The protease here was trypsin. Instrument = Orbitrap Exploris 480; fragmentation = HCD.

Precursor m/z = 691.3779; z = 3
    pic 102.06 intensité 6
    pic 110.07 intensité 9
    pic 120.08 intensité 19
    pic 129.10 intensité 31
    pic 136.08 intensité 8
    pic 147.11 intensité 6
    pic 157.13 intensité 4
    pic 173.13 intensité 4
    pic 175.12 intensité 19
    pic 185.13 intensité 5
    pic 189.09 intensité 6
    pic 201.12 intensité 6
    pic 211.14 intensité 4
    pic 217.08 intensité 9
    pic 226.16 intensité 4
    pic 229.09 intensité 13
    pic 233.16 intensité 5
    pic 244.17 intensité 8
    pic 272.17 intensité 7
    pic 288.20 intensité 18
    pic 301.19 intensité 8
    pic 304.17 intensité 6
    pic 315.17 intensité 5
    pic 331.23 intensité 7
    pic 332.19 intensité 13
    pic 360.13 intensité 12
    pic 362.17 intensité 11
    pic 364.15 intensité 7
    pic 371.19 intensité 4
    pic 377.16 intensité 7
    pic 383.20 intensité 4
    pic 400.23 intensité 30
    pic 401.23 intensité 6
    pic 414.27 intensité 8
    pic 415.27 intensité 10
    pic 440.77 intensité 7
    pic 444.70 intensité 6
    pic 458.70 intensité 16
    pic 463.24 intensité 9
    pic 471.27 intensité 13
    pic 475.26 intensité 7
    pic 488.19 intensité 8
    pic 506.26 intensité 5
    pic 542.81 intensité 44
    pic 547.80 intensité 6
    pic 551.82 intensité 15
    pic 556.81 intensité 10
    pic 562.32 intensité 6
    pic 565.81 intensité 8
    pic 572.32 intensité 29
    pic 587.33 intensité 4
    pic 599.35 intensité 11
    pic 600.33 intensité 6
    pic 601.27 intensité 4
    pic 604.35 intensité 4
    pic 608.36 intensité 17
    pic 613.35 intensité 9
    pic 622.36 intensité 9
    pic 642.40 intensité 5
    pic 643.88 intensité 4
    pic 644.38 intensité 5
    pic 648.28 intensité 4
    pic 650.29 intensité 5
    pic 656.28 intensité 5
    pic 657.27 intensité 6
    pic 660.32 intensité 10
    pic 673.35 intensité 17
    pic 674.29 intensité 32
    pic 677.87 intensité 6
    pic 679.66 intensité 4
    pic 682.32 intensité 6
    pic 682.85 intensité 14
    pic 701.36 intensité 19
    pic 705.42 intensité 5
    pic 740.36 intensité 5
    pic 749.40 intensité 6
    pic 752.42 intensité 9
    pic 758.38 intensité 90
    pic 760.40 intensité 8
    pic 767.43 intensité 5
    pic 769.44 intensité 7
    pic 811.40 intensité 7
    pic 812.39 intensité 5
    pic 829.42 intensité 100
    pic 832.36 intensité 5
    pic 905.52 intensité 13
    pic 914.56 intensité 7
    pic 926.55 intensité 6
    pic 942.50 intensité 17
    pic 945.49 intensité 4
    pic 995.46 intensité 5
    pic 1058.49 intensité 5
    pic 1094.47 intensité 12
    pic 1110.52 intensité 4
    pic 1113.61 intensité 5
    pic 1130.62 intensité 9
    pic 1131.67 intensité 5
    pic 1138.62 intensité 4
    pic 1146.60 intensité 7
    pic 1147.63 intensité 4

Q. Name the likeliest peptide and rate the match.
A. {"ESGSKKPIVGFIAGETAPAGR": "99%"}

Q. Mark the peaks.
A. a1 102.06, imm. F 120.08, internal-IA-CO 157.13, y1 175.12, internal-IA 185.13, a2 189.09, internal-PI 211.14, b2 217.08, internal-KP 226.16, internal-VGF 304.17, internal-IAGE 371.19, y4-NH3 383.20, y4 400.23, y10-NH3²⁺ 463.24, y5 471.27, b11-H2O²⁺ 556.81, b11²⁺ 565.81, y6 572.32, b12-H2O²⁺ 613.35, b12²⁺ 622.36, b14-NH3²⁺ 677.87, y7 701.36, y8 758.38, y9-H2O 811.40, y9-NH3 812.39, y9 829.42, y10 942.50, b11 1130.62, y12 1146.60

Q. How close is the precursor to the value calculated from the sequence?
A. The calculated m/z comes out at 691.3760, for an error of +2.7 ppm.

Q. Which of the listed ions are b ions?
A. b2, b11 and b12.